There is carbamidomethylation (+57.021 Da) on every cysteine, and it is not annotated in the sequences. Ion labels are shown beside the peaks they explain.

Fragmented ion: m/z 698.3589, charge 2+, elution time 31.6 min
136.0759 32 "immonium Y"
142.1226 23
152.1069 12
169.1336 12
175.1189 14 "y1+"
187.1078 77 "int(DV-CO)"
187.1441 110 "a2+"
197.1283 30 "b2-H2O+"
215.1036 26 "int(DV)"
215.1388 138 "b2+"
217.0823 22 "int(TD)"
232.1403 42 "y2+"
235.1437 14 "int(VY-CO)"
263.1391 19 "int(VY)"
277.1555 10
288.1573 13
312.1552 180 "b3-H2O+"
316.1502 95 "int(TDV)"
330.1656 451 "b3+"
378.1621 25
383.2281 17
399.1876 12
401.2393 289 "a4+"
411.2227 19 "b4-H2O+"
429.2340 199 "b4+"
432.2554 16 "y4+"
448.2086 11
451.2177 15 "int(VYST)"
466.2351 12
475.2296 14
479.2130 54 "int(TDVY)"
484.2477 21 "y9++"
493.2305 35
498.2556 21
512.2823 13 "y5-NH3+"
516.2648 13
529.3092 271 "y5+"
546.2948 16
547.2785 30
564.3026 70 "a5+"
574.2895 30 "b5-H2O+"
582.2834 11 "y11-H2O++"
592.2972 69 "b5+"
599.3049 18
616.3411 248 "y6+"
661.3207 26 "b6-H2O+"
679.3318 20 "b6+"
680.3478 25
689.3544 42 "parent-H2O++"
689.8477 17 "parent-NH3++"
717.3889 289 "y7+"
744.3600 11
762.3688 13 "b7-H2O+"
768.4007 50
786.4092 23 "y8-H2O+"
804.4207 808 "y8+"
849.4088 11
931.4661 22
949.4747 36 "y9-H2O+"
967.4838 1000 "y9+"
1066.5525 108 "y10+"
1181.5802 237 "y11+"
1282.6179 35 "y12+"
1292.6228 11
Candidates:
1. LTDVYSTSPSLGR - almost certain
Theoretical neutral mass: 1394.7042 Da
Share of listed intensity explained: 92%
Observed mass: 1394.703 Da
Order not fixed by the main ion series: S10-L11

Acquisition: The sample: run type: standard. How were the ions fragmented? By HCD. No biological sample was used; the peptides were synthesised.